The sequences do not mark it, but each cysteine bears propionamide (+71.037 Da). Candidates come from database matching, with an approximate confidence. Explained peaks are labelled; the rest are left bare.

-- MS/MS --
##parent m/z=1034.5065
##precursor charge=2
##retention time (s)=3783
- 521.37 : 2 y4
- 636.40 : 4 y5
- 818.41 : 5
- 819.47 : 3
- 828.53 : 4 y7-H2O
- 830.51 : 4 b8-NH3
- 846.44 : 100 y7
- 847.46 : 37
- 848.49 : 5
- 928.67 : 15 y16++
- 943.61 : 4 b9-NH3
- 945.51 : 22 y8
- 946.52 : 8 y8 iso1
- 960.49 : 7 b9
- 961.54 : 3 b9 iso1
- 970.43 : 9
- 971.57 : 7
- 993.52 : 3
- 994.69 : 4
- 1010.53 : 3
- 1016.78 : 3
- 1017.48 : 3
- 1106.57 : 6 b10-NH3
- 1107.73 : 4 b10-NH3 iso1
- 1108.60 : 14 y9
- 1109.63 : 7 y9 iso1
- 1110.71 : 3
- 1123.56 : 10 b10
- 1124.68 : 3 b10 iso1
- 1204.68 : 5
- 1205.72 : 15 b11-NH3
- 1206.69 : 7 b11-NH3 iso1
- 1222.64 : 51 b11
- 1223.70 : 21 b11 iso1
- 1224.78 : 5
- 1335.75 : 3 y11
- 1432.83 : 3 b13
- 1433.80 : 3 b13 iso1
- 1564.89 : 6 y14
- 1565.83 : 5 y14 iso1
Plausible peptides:
  IVYQGGDNLYVPIDQMDK, 99%
PTMs: none
Error: +0.1 ppm
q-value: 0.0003
From protein: Transcription-repair-coupling factor (mfd, Q181A0)

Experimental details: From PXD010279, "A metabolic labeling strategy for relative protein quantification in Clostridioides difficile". The sample analysed here came from Clostridioides difficile 630. Sample details: strain: 630Δerm; material: cells; extract: cytosolic protein fraction; medium: brain heart infusion (BHI) complex medium; time: late exponential phase; internal standard: 15N-labelled cells grown on 15N-CDCM. Protease for the digest: trypsin. Acquisition details: instrument LTQ Orbitrap Velos, fragmentation CID. Fragment m/z values are accurate only to about 0.5.